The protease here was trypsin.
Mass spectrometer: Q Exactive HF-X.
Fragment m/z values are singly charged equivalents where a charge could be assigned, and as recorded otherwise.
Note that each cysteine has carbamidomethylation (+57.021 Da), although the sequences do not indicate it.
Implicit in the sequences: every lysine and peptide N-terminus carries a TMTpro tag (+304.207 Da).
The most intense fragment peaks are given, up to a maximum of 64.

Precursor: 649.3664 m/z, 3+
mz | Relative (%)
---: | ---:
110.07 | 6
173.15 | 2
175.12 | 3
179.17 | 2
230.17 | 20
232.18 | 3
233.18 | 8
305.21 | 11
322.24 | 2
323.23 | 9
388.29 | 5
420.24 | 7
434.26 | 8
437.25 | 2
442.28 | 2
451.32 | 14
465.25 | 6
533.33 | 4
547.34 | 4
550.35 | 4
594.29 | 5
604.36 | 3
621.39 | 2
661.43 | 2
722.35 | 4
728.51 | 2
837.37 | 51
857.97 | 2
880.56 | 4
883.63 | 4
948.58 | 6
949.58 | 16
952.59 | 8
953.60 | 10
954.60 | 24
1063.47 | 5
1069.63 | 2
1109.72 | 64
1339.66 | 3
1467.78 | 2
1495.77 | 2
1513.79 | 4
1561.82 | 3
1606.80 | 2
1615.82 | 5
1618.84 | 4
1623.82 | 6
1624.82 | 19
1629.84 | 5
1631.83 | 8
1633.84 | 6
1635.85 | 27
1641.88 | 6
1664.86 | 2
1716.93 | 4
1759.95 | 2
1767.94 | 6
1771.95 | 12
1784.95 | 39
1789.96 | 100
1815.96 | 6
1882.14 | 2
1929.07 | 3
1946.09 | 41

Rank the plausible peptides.
CEQDPEKK
Match probability: 99%

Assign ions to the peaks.
305.21 intact tag, 437.25 a1, 451.32 y1, 465.25 b1, 594.29 b2, 604.36 y5-NH3++, 722.35 b3, 837.37 b4, 883.63 y2, 1063.47 b6, 1109.72 y4, 1467.78 a7, 1495.77 b7, 1946.09 precursor

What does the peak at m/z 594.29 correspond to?
That peak, m/z 594.29, is b2: the first 2 residues (CE), charge 1+.

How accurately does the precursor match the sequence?
Expected m/z 649.3660; deviation +0.7 ppm.

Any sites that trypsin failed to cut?
1 found, after K7.